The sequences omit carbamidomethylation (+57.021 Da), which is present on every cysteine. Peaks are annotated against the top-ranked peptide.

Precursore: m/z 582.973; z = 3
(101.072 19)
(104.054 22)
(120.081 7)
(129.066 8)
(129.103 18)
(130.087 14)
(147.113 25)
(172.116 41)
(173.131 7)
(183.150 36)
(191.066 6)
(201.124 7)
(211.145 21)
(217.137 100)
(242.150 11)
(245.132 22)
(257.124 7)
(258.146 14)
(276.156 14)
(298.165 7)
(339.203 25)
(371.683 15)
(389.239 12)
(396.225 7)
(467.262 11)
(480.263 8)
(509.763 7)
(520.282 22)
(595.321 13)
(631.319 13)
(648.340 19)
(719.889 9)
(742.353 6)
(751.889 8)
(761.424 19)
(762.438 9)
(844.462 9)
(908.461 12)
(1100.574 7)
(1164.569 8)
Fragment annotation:
147.113 y1
276.156 y2
389.239 y3
520.282 y4
648.340 y5
761.424 y6
908.461 y7
1164.569 y10
751.889 y13++
245.132 b2
129.103 y1-H2O
130.087 y1-NH3
258.146 y2-H2O
631.319 y5-NH3
844.462 y7-CH4SO
509.763 y8-H2O++
1100.574 y10-CH4SO
719.889 y13-CH4SO++
217.137 a2
129.066 internal-GA
183.150 internal-LP-CO
211.145 internal-LP
242.150 internal-LQ
257.124 internal-QGA
339.203 internal-PLQ
396.225 internal-PLQG
467.262 internal-PLQGA
595.321 internal-PLQGAQ
101.072 imm Q
104.054 imm M
Potential peptides: {"MLPLQGAQM[Oxidation]LQMLEK": 0.99}
Mods: oxidation on M9
Calculated mass: 1745.8878 Da
Matched intensity: 83%
Measured neutral mass: 1745.897 Da

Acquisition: The specimen is from Homo sapiens. Sample details: method: Q Exactive, LC-MS/MS. Cleaved with trypsin. Fragmentation used: HCD.